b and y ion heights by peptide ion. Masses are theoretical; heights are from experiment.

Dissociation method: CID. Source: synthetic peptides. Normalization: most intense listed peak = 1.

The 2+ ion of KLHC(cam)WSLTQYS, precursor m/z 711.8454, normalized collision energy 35
242.186 (0.01) "b(2)"
269.113 (0.04) "y(2)"
363.181 (0.01) "b(5)++"
379.245 (0.08) "b(3)"
397.172 (0.02) "y(3)"
463.239 (0.01) "b(7)++"
498.219 (0.03) "y(4)"
513.763 (0.03) "b(8)++"
539.276 (0.05) "b(4)"
577.792 (0.38) "b(9)++"
591.256 (0.01) "y(9)++"
611.304 (0.02) "y(5)"
647.798 (0.01) "y(10)++"
659.324 (1.00) "b(10)++"
698.336 (0.03) "y(6)"
725.355 (0.07) "b(5)"
812.387 (0.03) "b(6)"
884.415 (0.03) "y(7)"
925.471 (0.13) "b(7)"
1026.519 (0.10) "b(8)"
1044.446 (0.05) "y(8)"
1154.578 (0.11) "b(9)"
1181.504 (0.04) "y(9)"
1294.589 (0.01) "y(10)"
1317.641 (0.01) "b(10)"

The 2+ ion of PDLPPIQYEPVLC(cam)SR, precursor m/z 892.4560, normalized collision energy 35
262.151 (0.01) "y(2)"
326.171 (0.01) "b(3)"
422.182 (0.01) "y(3)"
423.224 (0.01) "b(4)"
512.250 (0.01) "y(8)++"
520.277 (0.01) "b(5)"
535.266 (0.02) "y(4)"
576.279 (0.01) "y(9)++"
633.361 (0.03) "b(6)"
634.334 (0.01) "y(5)"
681.348 (0.01) "y(11)++"
729.874 (1.00) "y(12)++"
731.387 (0.13) "y(6)"
761.419 (0.07) "b(7)"
786.416 (0.13) "y(13)++"
843.930 (0.01) "y(14)++"
860.429 (0.09) "y(7)"
924.483 (0.03) "b(8)"
1023.493 (0.11) "y(8)"
1053.525 (0.05) "b(9)"
1150.578 (0.01) "b(10)"
1151.551 (0.07) "y(9)"
1249.646 (0.01) "b(11)"
1264.635 (0.01) "y(10)"
1361.688 (0.08) "y(11)"
1362.730 (0.05) "b(12)"
1458.741 (0.07) "y(12)"
1522.761 (0.01) "b(13)"
1571.825 (0.01) "y(13)"
1609.793 (0.01) "b(14)"
1686.852 (0.01) "y(14)"

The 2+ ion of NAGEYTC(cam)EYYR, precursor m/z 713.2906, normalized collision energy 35
243.109 (0.06) "b(3)"
338.182 (0.17) "y(2)"
372.151 (0.24) "b(4)"
395.663 (0.01) "y(5)++"
446.187 (0.01) "y(6)++"
501.246 (0.24) "y(3)"
527.719 (0.07) "y(7)++"
535.215 (0.17) "b(5)"
592.240 (0.02) "y(8)++"
620.751 (0.12) "y(9)++"
630.288 (0.16) "y(4)"
636.262 (0.10) "b(6)"
656.269 (0.19) "y(10)++"
790.319 (0.48) "y(5)"
796.293 (0.02) "b(7)"
891.367 (0.84) "y(6)"
925.336 (0.05) "b(8)"
1054.430 (1.00) "y(7)"
1088.399 (0.06) "b(9)"
1183.472 (0.14) "y(8)"
1240.494 (0.52) "y(9)"
1251.462 (0.05) "b(10)"
1311.531 (0.01) "y(10)"

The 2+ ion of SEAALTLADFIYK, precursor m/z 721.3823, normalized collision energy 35
217.082 (0.05) "b(2)"
288.119 (0.13) "b(3)"
310.176 (0.17) "y(2)"
359.156 (0.14) "b(4)"
378.700 (0.01) "y(6)++"
423.260 (0.09) "y(3)"
435.242 (0.01) "y(7)++"
472.240 (0.23) "b(5)"
542.308 (0.01) "y(9)++"
570.329 (0.19) "y(4)"
573.288 (0.20) "b(6)"
613.345 (0.03) "y(11)++"
685.356 (0.52) "y(5)"
686.372 (0.43) "b(7)"
756.393 (0.93) "y(6)"
757.409 (0.55) "b(8)"
869.477 (0.55) "y(7)"
872.436 (0.12) "b(9)"
970.524 (1.00) "y(8)"
1019.504 (0.07) "b(10)"
1083.609 (0.31) "y(9)"
1132.589 (0.16) "b(11)"
1154.646 (0.10) "y(10)"
1225.683 (0.11) "y(11)"
1295.652 (0.09) "b(12)"

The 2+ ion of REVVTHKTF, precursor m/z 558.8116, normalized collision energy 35
166.086 (0.01) "y(1)"
267.134 (0.01) "y(2)"
361.701 (0.03) "b(6)++"
385.219 (0.02) "b(3)"
395.229 (0.06) "y(3)"
425.748 (1.00) "b(7)++"
476.272 (0.44) "b(8)++"
480.761 (0.06) "y(8)++"
484.288 (0.03) "b(4)"
532.288 (0.03) "y(4)"
585.336 (0.05) "b(5)"
633.336 (0.02) "y(5)"
722.394 (0.17) "b(6)"
732.404 (0.01) "y(6)"
831.472 (0.01) "y(7)"
850.489 (0.04) "b(7)"
951.537 (0.01) "b(8)"

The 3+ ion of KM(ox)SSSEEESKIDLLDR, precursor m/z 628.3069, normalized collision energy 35
175.119 (0.01) "y(1)"
202.119 (0.01) "y(3)++"
269.121 (0.01) "b(5)++"
276.138 (0.02) "b(2)"
290.146 (0.03) "y(2)"
316.174 (0.01) "y(5)++"
333.642 (0.01) "b(6)++"
363.170 (0.01) "b(3)"
372.716 (0.02) "y(6)++"
398.163 (0.01) "b(7)++"
403.230 (0.06) "y(3)"
436.764 (0.06) "y(7)++"
450.202 (0.01) "b(4)"
462.684 (0.02) "b(8)++"
480.280 (0.26) "y(8)++"
506.200 (0.01) "b(9)++"
516.314 (0.34) "y(4)"
537.234 (0.03) "b(5)"
544.801 (0.06) "y(9)++"
570.248 (0.03) "b(10)++"
609.322 (0.20) "y(10)++"
631.341 (0.13) "y(5)"
666.276 (0.08) "b(6)"
673.844 (0.02) "y(11)++"
684.303 (0.16) "b(12)++"
717.360 (0.06) "y(12)++"
740.845 (0.04) "b(13)++"
744.425 (0.57) "y(6)"
760.876 (0.06) "y(13)++"
795.319 (0.13) "b(7)"
797.387 (0.04) "b(14)++"
804.392 (0.49) "y(14)++"
854.901 (0.25) "b(15)++"
872.520 (0.07) "y(7)"
877.909 (1.00) "y(15)++"
924.362 (0.18) "b(8)"
959.552 (0.08) "y(8)"
1011.394 (0.11) "b(9)"
1088.595 (0.02) "y(9)"
1139.489 (0.03) "b(10)"
1217.637 (0.01) "y(10)"
1252.573 (0.01) "b(11)"
1346.680 (0.01) "y(11)"
1367.599 (0.01) "b(12)"
1433.712 (0.01) "y(12)"
1480.684 (0.01) "b(13)"
1520.744 (0.01) "y(13)"
1607.776 (0.01) "y(14)"

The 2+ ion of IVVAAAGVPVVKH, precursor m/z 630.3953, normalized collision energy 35
213.160 (0.10) "b(2)"
284.172 (0.17) "y(2)"
312.228 (0.12) "b(3)"
368.229 (0.01) "y(7)++"
383.240 (0.17) "y(3)"
383.265 (0.17) "b(4)"
403.748 (0.02) "y(8)++"
439.266 (0.08) "y(9)++"
454.302 (0.18) "b(5)"
474.785 (0.27) "y(10)++"
482.309 (0.03) "y(4)"
524.319 (1.00) "y(11)++"
525.340 (0.23) "b(6)"
552.861 (0.04) "b(12)++"
573.853 (0.12) "y(12)++"
579.361 (0.99) "y(5)"
582.361 (0.34) "b(7)"
678.430 (0.17) "y(6)"
681.429 (0.50) "b(8)"
735.451 (0.90) "y(7)"
778.482 (0.04) "b(9)"
806.488 (0.72) "y(8)"
877.525 (0.63) "y(9)"
877.551 (0.63) "b(10)"
948.562 (0.34) "y(10)"
976.619 (0.10) "b(11)"
1047.631 (0.20) "y(11)"
1104.714 (0.05) "b(12)"
1146.699 (0.01) "y(12)"

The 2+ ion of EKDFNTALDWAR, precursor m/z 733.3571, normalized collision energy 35
246.156 (0.05) "y(2)"
258.145 (0.07) "b(2)"
366.195 (0.01) "y(6)++"
373.172 (0.12) "b(3)"
403.688 (0.01) "b(7)++"
416.719 (0.01) "y(7)++"
432.235 (1.00) "y(3)"
460.230 (0.01) "b(8)++"
473.741 (0.01) "y(8)++"
520.240 (0.06) "b(4)"
547.262 (0.44) "y(4)"
547.275 (0.44) "y(9)++"
610.783 (0.01) "b(10)++"
634.283 (0.08) "b(5)"
660.346 (0.58) "y(5)"
668.836 (0.35) "y(11)++"
806.368 (0.06) "b(7)"
832.431 (0.48) "y(7)"
919.452 (0.10) "b(8)"
946.474 (0.54) "y(8)"
1034.479 (0.47) "b(9)"
1093.542 (0.44) "y(9)"
1208.569 (0.72) "y(10)"
1220.558 (0.03) "b(10)"
1291.595 (0.05) "b(11)"
1336.664 (0.01) "y(11)"

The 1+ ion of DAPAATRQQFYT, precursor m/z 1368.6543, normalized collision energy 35
426.198 (0.01) "b(5)"
430.197 (0.01) "y(3)"
527.246 (0.01) "b(6)"
558.256 (0.01) "y(4)"
683.347 (0.01) "b(7)"
686.314 (0.01) "y(5)"
811.406 (0.01) "b(8)"
842.416 (0.01) "y(6)"
939.464 (0.01) "b(9)"
943.463 (0.01) "y(7)"
1014.500 (0.01) "y(8)"
1085.537 (0.02) "y(9)"
1086.533 (0.01) "b(10)"
1182.590 (0.05) "y(10)"
1249.596 (0.06) "b(11)"
1253.627 (1.00) "y(11)"